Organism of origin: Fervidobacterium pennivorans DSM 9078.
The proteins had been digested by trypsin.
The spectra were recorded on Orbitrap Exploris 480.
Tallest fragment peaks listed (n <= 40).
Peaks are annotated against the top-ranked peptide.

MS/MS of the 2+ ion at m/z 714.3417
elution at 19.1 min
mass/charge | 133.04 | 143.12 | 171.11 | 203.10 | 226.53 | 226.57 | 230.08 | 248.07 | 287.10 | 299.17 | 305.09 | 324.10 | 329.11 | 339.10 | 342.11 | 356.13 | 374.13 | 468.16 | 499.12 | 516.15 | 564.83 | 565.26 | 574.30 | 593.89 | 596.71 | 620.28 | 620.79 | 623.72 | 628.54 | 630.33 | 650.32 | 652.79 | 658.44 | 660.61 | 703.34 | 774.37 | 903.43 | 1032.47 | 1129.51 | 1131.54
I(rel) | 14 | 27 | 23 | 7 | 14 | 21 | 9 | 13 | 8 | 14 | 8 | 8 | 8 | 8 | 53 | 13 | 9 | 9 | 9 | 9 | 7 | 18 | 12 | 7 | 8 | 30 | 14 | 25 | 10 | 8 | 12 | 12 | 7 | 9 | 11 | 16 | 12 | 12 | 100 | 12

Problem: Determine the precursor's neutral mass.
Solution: 1426.669 Da, which is the difference m/z − 1.00728 multiplied by 2.

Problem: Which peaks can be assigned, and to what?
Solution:
203.10	y2 +PS
574.30	y5 +QSR
703.34	y6 +E
774.37	y7 +A
903.43	y8 +E
1032.47	y9 +E
1129.51	y10 +P
565.26	y10(2+)
171.11	b2 +AV
299.17	b3 +Q
620.28	y11-H2O(2+)
143.12	a2

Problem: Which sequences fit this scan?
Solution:
1. AVQPEEAEQSRPS - confident, 99%